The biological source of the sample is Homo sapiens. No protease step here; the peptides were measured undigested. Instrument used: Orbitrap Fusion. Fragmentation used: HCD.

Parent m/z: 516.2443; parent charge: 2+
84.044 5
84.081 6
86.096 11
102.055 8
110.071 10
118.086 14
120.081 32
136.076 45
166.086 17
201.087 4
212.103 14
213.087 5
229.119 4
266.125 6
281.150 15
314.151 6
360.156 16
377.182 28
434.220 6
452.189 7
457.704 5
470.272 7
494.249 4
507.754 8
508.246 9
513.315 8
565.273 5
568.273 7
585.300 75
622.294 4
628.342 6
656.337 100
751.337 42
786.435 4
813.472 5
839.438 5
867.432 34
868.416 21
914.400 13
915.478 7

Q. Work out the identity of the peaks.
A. 118.086 y1 | 281.150 y2 | 266.125 b2 | 452.189 b4 | 565.273 b5 | 622.294 b6 | 751.337 b7 | 914.400 b8 | 457.704 b8^2+ | 84.044 imm(E-H2O) | 86.096 imm(L/I) | 102.055 imm(E) | 110.071 imm(H) | 136.076 imm(Y)

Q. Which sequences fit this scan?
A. HQADIGEYV
Estimated probability: 99%
Another precursor seems to contribute: RLAEDAPNF, charge 2, m/z 516.76; its peaks: 166.086 y1 | 377.182 y3 | 470.272 b4 | 585.300 b5 | 656.337 b6 | 867.432 b8